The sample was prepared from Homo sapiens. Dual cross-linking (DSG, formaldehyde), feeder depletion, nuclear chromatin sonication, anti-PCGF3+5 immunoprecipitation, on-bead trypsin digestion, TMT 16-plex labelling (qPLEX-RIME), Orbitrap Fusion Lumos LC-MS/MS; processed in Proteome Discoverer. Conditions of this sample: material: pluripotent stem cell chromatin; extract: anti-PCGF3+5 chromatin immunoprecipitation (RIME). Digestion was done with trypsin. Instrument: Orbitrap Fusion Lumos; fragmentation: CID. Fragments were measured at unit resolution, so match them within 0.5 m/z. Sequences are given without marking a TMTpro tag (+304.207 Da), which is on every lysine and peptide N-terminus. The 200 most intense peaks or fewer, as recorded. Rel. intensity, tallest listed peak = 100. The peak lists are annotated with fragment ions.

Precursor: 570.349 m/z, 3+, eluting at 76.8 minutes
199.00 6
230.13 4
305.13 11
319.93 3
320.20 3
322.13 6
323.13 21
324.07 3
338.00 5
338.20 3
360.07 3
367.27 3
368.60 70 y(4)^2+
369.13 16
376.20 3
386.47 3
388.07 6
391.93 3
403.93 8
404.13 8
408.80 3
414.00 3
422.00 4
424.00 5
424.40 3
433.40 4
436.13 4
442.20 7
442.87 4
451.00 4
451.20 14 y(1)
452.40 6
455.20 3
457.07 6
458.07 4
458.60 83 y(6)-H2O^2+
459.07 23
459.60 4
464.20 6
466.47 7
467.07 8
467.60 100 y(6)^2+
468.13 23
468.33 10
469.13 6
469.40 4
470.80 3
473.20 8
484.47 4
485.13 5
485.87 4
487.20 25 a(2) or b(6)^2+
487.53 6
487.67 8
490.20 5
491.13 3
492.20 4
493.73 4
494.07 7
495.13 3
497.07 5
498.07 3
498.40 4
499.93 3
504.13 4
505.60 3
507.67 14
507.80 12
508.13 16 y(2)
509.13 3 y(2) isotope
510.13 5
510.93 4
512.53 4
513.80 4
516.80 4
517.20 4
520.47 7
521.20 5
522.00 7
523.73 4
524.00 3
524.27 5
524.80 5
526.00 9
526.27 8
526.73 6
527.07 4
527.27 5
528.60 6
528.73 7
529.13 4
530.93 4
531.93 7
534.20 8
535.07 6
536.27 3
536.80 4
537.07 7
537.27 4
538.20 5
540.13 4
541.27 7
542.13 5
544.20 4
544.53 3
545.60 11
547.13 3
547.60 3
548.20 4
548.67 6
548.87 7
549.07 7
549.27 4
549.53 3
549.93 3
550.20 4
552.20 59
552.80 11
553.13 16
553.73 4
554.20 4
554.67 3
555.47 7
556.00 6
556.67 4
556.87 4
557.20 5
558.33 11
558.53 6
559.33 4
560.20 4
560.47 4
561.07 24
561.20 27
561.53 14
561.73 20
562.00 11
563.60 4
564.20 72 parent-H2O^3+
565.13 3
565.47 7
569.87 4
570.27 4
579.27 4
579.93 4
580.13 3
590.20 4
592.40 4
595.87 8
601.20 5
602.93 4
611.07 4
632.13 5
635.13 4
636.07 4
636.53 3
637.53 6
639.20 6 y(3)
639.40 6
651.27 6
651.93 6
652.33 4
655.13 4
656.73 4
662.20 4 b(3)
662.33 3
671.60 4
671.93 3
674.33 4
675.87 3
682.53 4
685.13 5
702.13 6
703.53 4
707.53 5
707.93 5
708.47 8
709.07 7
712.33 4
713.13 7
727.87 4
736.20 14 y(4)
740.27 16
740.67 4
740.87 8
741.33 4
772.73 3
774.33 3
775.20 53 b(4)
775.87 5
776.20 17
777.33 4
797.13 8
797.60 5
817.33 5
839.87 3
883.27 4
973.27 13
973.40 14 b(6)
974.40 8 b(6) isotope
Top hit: LPFLPTPMGK 0.98
Mods: only the fixed ones
Theoretical neutral mass: 1708.0243 Da
Protein match: 2-hydroxyacyl-CoA lyase 1 (HACL1, Q9UJ83)
Residues: 242-251
Species: Homo sapiens